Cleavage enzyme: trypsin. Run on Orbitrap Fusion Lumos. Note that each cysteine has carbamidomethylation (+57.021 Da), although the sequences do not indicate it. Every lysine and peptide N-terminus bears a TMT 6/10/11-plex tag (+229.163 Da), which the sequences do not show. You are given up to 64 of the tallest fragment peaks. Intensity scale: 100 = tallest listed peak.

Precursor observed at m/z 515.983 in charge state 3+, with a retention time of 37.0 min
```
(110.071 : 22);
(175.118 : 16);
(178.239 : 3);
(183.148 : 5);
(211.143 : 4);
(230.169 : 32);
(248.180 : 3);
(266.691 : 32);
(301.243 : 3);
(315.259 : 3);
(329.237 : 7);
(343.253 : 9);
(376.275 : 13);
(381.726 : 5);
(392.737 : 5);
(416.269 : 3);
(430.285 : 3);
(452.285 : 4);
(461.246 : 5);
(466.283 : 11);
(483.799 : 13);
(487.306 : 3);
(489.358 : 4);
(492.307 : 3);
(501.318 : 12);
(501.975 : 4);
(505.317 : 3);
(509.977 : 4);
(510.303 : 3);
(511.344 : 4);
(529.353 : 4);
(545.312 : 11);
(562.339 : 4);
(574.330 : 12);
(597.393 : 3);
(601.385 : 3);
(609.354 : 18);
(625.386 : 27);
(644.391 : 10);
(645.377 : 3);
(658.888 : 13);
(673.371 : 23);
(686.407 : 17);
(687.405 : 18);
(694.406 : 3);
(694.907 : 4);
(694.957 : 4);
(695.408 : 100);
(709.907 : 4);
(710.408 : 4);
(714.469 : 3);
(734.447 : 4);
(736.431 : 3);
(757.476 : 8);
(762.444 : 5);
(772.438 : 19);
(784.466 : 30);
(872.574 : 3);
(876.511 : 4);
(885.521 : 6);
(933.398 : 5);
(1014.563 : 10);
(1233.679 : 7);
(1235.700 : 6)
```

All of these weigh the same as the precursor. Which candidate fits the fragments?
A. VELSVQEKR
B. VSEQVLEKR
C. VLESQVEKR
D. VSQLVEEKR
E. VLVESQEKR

Answer: B, VSEQVLEKR. Tally of matched b and y ions: 8 for A, 11 for B, 7 for C, 8 for D and 9 for E.

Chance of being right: 0.99
Peak identities: 175.118: y1 | 230.169: cleaved tag | 266.691: y2 2+ | 301.243: a1 | 329.237: b1 | 416.269: b2 | 492.307: y6-H2O 2+ | 501.318: y6 2+ | 509.977: parent-H2O 3+ | 510.303: parent-NH3 3+ | 545.312: b3 | 609.354: y8 2+ | 644.391: y3-NH3 | 645.377: a4 | 673.371: b4 | 757.476: y4-NH3 | 772.438: b5 | 885.521: b6 | 1014.563: b7